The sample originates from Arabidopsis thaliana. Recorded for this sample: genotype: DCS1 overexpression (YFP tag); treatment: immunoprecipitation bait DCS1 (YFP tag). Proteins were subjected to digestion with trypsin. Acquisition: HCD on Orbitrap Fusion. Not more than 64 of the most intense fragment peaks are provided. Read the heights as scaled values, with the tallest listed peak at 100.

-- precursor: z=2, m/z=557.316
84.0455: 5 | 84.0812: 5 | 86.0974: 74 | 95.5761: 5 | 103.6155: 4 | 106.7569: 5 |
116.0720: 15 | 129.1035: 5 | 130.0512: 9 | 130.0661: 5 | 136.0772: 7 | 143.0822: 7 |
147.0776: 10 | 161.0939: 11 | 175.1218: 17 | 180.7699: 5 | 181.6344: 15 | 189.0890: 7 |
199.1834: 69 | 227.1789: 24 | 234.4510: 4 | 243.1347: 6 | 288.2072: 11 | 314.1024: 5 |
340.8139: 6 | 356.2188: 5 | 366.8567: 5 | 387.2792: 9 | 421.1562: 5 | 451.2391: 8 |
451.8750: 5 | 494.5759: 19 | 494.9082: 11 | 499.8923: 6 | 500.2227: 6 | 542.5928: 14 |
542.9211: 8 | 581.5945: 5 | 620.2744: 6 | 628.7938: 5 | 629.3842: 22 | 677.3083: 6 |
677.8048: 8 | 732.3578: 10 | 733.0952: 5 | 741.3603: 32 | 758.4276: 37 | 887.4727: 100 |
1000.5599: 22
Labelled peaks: Imm-E-H2O (84.0455), Imm-L/I (86.0974), y1 (175.1218), a2 (199.1834), b2 (227.1789), y2 (288.2072), y3 (387.2792), y5 (629.3842), y6 (758.4276), y7 (887.4727), y8 (1000.5599)
Candidate: LLEENQVLR
Match confidence: firm, 99%
PTMs: none
Chemical formula: C48H84N14O16
Monoisotopic mass: 1112.6190 Da
Matched intensity: 56%
Cleavages seen: 7 of 8
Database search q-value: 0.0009
Neutral mass: 1112.617 Da